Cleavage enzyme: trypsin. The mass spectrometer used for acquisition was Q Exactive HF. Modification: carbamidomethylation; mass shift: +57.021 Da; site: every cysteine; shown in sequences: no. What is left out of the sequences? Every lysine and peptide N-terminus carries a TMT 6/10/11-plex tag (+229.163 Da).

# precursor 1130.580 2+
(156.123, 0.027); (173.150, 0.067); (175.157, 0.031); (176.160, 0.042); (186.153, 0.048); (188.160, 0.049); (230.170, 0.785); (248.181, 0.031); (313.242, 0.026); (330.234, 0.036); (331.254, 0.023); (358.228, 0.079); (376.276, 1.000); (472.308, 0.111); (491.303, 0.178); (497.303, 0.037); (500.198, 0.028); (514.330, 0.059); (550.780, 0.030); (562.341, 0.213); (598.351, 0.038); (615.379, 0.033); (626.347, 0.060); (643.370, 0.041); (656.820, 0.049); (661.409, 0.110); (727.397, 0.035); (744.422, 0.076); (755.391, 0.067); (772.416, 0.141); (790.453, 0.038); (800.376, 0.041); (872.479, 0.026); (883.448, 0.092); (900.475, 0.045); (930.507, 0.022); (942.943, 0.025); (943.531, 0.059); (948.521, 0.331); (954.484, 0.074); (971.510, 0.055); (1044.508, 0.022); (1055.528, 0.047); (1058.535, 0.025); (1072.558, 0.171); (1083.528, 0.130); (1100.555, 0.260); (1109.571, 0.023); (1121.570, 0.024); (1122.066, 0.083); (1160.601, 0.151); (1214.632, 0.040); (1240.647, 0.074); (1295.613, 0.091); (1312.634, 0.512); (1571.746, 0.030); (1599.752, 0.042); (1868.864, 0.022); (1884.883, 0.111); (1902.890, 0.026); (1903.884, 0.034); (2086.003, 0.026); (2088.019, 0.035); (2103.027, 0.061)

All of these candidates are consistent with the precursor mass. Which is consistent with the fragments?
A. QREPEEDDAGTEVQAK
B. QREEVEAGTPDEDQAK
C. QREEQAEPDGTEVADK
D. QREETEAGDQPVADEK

Answer: C (QREEQAEPDGTEVADK).

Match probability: 99%
Peaks accounted for:
- 376.276: y1
- 230.170: intact tag
- 1312.634: b9
- 948.521: y7
- 1100.555: b7
- 562.341: y3
- 491.303: y2
- 1072.558: a7
- 1160.601: y9
- 772.416: b4
- 1083.528: b7-NH3
- 1884.883: b15
- 661.409: y4
- 883.448: b5-NH3
- 1295.613: b9-NH3
- 1122.066: p-NH3^2
- 358.228: b1
- 744.422: a4
- 954.484: b6-NH3
- 755.391: b4-NH3
- 626.347: b3-NH3
- 514.330: b2
- 971.510: b6
- 656.820: b9^2
- 900.475: b5
- 1599.752: b12
- 643.370: b3
- 800.376: b12^2
- 790.453: y5
- 497.303: b2-NH3
- 330.234: a1
- 615.379: a3
- 1571.746: a12
- 500.198: int(PDGTE)
- 872.479: a5
- 942.943: b15^2
- 1121.570: p-H2O^2
- 930.507: y7-H2O